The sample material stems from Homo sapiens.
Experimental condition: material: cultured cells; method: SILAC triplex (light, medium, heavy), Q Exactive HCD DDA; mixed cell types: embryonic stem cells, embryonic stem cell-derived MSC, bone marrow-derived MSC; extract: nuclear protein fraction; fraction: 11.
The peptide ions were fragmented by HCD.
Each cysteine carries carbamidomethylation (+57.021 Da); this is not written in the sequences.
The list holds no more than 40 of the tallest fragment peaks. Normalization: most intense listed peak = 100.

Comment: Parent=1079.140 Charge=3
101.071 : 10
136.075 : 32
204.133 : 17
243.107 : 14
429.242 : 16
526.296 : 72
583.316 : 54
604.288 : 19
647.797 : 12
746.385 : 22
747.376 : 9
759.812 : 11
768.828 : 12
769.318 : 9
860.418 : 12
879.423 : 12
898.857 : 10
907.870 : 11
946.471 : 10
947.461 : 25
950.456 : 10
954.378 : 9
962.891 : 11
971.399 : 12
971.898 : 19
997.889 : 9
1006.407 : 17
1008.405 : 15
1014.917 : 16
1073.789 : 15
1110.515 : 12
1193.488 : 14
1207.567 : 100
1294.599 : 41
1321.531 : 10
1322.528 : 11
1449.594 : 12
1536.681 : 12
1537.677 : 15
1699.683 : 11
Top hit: YGSGYQSHQGQQQSYNQSPYSNYGPPQGK [0.99]
Formula: C140H195N41O49; Calculated mass: 3234.4027 Da; Share of listed intensity explained: 87%; Source protein: Interleukin enhancer-binding factor 3 (ILF3, Q12906); Observed mass: 3234.398 Da
Fragment matches:
imm(Q) 101.071
imm(Y) 136.075
y2 204.133
NQ internal 243.107
y4 429.242
y5 526.296
y6 583.316
y11++ 604.288
y12++ 647.797
y7 746.385
b14-H2O++ 759.812
b14++ 768.828
y8 860.418
b16-NH3++ 898.857
y9 947.461
b17-NH3++ 962.891
b17++ 971.399
b17++ isotope 971.898
b18-NH3++ 1006.407
b9 1008.405
b18++ 1014.917
y10 1110.515
b11 1193.488
y11 1207.567
y12 1294.599
b12 1321.531
b12 isotope 1322.528
b13 1449.594
y14 1536.681
y14 isotope 1537.677
b15 1699.683